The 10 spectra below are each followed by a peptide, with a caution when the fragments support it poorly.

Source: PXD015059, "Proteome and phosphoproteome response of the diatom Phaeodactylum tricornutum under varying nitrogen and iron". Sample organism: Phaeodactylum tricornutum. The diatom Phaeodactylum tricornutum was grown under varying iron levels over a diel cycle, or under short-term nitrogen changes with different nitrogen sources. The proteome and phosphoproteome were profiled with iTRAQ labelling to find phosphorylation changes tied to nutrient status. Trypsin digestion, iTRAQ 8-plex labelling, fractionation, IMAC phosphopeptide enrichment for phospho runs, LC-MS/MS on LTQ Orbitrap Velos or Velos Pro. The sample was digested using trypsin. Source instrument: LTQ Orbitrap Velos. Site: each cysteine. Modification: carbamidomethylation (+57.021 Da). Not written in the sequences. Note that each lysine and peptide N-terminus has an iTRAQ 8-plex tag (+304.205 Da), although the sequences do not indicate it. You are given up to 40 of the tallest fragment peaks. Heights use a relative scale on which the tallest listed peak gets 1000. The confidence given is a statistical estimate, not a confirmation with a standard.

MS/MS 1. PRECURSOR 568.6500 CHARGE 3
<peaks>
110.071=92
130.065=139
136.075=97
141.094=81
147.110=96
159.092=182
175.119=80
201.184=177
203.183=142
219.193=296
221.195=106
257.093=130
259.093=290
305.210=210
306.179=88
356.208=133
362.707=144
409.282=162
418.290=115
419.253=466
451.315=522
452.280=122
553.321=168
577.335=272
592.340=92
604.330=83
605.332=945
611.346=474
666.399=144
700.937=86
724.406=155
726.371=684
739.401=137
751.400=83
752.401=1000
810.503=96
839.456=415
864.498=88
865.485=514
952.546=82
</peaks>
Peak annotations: 752.401 (b3); 605.332 (b2); 726.371 (y3); 451.315 (y1); 865.485 (b4); 611.346 (y2); 419.253 (b1); 839.456 (y4); 577.335 (a2); 305.210 (tag ion); 159.092 (Imm-W); 724.406 (a3); 306.179 (y2^2); 952.546 (y5)
Best hit: NWFIIDCK
Confidence: very high, 99%
Other contenders: none
Modifications: only the fixed ones; Mass error: -2.6 ppm; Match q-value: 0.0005; Species: Phaeodactylum tricornutum; Observed mass: 1702.928 Da

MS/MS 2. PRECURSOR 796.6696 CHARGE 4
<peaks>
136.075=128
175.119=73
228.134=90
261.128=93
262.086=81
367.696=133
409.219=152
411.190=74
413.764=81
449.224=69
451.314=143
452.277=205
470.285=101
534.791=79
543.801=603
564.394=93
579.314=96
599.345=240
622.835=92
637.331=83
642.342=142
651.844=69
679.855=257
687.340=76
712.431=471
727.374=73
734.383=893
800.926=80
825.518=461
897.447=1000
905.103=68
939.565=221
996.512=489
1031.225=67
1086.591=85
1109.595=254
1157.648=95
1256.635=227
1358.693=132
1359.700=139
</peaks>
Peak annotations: 897.447 (y7); 734.383 (y6); 996.512 (y8); 712.431 (b3); 825.518 (b4); 1109.595 (y9); 599.345 (b2); 1256.635 (y10); 939.565 (b5); 452.277 (b1); 409.219 (y3); 1359.700 (b10+i); 367.696 (y6^2); 1358.693 (b10); 136.075 (Imm-Y); 1157.648 (b7); 261.128 (LM[Oxidation] internal); 228.134 (IN internal); 1086.591 (b6); 637.331 (y5); 262.086 (NM[Oxidation] internal); 175.119 (y1); 449.224 (y7^2)
Best hit: FFLINM[Oxidation]ASGGLAGAGSLM[Oxidation]IVYPLDYAR
Confidence: very high, 99%
Other contenders: none
Modifications: oxidation on M6 and oxidation on M18; Mass error: +1.3 ppm; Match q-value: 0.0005; Species: Phaeodactylum tricornutum; Observed mass: 3182.649 Da

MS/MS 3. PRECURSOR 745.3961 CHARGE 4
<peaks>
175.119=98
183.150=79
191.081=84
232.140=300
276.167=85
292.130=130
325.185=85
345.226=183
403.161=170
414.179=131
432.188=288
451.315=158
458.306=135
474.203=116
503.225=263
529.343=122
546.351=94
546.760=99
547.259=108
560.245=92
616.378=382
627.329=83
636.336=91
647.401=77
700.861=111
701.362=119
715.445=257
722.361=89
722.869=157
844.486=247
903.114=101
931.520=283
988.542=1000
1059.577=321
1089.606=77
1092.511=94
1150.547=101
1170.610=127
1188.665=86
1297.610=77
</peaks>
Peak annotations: 547.259 (y9^2+i); 546.760 (y9^2); 175.119 (y1); 546.351 (b3); 1092.511 (y9); 647.401 (b4)
Best hit: AAVTLSSDPINPIVFGPGPNEEFFR
Confidence: low, 60%
Other contenders: none
Observed mass: 2977.555 Da

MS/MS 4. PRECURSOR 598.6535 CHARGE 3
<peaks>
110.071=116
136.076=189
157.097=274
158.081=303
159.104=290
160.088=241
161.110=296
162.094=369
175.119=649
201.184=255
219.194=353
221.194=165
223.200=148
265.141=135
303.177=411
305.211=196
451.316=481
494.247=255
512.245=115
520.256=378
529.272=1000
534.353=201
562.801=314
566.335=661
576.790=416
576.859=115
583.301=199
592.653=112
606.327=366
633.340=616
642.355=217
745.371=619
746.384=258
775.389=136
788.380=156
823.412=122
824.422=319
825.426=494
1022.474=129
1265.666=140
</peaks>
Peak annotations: 529.272 (y5); 175.119 (y1); 633.340 (b8^2); 576.790 (b7^2); 303.177 (y3); 520.256 (b6^2); 606.327 (y11^2); 746.384 (b10^2); 642.355 (y6); 583.301 (b2); 305.211 (tag ion); 136.076 (Imm-Y); 1265.666 (b8); 265.141 (y5^2); 1022.474 (b6-NH3); 512.245 (y5-NH3); 592.653 (precursor-H2O^3)
Best hit: YDREGNLLPEGAR
Confidence: very high, 99%
Other contenders: none
Modifications: only the fixed ones; Mass error: +0.7 ppm; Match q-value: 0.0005; Species: Phaeodactylum tricornutum; Observed mass: 1792.939 Da

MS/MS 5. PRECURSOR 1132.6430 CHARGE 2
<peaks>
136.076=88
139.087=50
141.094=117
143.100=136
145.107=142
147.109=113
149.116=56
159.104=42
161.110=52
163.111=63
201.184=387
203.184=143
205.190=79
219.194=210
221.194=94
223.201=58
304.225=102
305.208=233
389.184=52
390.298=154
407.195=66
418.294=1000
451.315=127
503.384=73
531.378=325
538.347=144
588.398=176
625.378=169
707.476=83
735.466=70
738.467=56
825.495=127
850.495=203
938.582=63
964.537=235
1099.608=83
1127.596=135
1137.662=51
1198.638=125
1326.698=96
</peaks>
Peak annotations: 418.294 (b1); 531.378 (b2); 964.537 (b6); 850.495 (b5); 588.398 (b3); 625.378 (y3); 390.298 (a1); 538.347 (y2); 1127.596 (b7); 825.495 (y5); 451.315 (y1); 1198.638 (b8); 1326.698 (b9); 136.076 (Imm-Y); 707.476 (a4); 1099.608 (a7); 503.384 (a2); 735.466 (b4); 938.582 (y6); 738.467 (y4); 1137.662 (y8)
Best hit: LLGFDNYAQLSLSSK
Confidence: very high, 99%
Other contenders: none
Modifications: only the fixed ones; Mass error: +1.8 ppm; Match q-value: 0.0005; Species: Phaeodactylum tricornutum; Observed mass: 2263.271 Da

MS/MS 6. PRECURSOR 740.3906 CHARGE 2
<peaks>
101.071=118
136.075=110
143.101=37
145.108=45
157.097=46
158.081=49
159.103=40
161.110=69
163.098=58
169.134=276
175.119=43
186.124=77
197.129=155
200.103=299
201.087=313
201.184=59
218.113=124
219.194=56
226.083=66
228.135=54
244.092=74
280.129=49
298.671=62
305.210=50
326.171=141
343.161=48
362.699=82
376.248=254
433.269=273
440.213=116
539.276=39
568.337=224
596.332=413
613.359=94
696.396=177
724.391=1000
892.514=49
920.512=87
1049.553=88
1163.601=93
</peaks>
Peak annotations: 724.391 (b4); 596.332 (b3); 201.087 (y2-NH3); 200.103 (y2-H2O); 169.134 (PV-CO internal); 433.269 (b2); 376.248 (b1); 568.337 (a3); 696.396 (a4); 197.129 (PV internal); 326.171 (PVE internal); 218.113 (y2); 101.071 (Imm-Q); 440.213 (PVEN internal); 136.075 (Imm-Y); 1163.601 (b8); 1049.553 (b7); 920.512 (b6); 244.092 (EN internal); 226.083 (EN-H2O internal); 228.135 (VQ internal); 305.210 (tag ion); 892.514 (a6); 343.161 (VEN internal)
Best hit: AGYQPVENVQA
Confidence: very high, 99%
Other contenders: none
Modifications: only the fixed ones; Mass error: -0.4 ppm; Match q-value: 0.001; Species: Phaeodactylum tricornutum; Observed mass: 1478.767 Da

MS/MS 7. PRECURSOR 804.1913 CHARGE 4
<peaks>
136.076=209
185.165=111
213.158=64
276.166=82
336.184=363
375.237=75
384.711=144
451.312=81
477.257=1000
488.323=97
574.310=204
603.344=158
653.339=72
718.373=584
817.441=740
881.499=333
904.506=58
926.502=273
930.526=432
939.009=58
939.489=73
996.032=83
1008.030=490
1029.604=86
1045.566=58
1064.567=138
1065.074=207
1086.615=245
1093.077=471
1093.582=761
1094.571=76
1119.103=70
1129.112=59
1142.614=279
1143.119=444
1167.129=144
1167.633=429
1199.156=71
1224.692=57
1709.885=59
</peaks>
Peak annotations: 477.257 (b2); 1093.582 (b18^2+i); 817.441 (y7); 718.373 (y6); 1008.030 (b16^2); 1093.077 (b18^2); 1143.119 (b19^2+i); 930.526 (y8); 881.499 (b6); 1142.614 (b19^2); 926.502 (b15^2); 1086.615 (y10); 136.076 (Imm-Y); 1065.074 (b17^2+i); 574.310 (b3); 603.344 (y5); 1167.129 (y21^2); 1064.567 (b17^2); 185.165 (VI-CO internal); 488.323 (y4); 1029.604 (y9); 276.166 (y2); 375.237 (y3); 1199.156 (b20^2); 213.158 (VI internal); 1224.692 (b9)
Best hit: GDPPPLPFVIGRDEGYIGVLVDDLVTR
Confidence: very high, 99%
Other contenders: none
Modifications: only the fixed ones; Mass error: -0.8 ppm; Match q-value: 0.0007; Species: Phaeodactylum tricornutum; Observed mass: 3212.736 Da

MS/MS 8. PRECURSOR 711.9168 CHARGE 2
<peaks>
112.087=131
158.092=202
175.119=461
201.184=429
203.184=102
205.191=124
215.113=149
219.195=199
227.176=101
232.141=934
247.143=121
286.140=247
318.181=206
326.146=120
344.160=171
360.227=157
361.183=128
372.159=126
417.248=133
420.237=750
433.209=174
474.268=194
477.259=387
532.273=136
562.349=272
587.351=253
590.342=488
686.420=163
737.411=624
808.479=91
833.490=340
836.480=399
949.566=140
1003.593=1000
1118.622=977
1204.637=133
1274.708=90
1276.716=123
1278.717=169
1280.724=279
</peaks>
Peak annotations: 1003.593 (y9); 232.141 (y2); 420.237 (b1); 737.411 (b4); 590.342 (b3); 175.119 (y1); 836.480 (b5); 477.259 (b2); 833.490 (y7); 562.349 (a3); 587.351 (y5); 318.181 (GIF internal); 158.092 (y1-NH3); 474.268 (y4); 344.160 (y3-NH3); 686.420 (y6); 360.227 (IFV internal); 215.113 (y2-NH3); 949.566 (b6); 417.248 (y7^2); 112.087 (Imm-R-NH3); 361.183 (y3); 247.143 (FV internal); 227.176 (LL internal)
Best hit: DGIFVLLEGR
Confidence: very high, 99%
Other contenders: none
Modifications: only the fixed ones; Mass error: +0.4 ppm; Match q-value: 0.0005; Species: Phaeodactylum tricornutum; Observed mass: 1421.819 Da

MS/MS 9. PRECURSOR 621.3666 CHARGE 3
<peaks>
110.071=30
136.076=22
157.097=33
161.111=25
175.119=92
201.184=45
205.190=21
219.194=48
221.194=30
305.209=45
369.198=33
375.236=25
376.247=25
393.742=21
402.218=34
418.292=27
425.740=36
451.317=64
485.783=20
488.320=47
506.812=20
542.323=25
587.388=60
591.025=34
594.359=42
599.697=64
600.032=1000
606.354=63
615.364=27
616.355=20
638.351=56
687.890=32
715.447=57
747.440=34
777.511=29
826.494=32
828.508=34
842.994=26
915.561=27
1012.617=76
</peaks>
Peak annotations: 600.032 (precursor-CH4SO^3); 175.119 (y1); 1012.617 (y9); 587.388 (y5); 715.447 (y6); 638.351 (b8^2); 488.320 (y4); 425.740 (b4^2); 369.198 (b3^2); 687.890 (b9^2); 615.364 (precursor-H2O^3); 915.561 (y8); 375.236 (y3); 506.812 (y9^2)
Best hit: M[Oxidation]REIPSLQVLSLR
Confidence: very high, 99%
Other contenders: none
Modifications: oxidation on M1; Mass error: +0.9 ppm; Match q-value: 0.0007; Species: Phaeodactylum tricornutum; Observed mass: 1861.078 Da

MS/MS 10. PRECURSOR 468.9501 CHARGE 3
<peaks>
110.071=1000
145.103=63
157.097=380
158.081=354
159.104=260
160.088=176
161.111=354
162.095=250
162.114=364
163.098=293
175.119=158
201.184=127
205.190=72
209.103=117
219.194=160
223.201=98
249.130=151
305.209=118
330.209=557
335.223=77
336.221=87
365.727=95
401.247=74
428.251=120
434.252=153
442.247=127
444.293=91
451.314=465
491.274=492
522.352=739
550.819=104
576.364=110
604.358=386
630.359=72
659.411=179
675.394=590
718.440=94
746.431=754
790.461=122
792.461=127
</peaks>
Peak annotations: 110.071 (Imm-H); 746.431 (b5); 522.352 (y2); 675.394 (b4); 330.209 (y3^2); 491.274 (b2); 451.314 (y1); 604.358 (b3); 659.411 (y3); 434.252 (b1); 442.247 (b6^2); 305.209 (tag ion); 209.103 (AH internal); 576.364 (a3); 365.727 (y4^2); 718.440 (a5); 401.247 (y5^2)
Best hit: EGIAAHAK
Confidence: very high, 99%
Other contenders: none
Modifications: only the fixed ones; Mass error: -4.4 ppm; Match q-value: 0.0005; Species: Phaeodactylum tricornutum; Observed mass: 1403.828 Da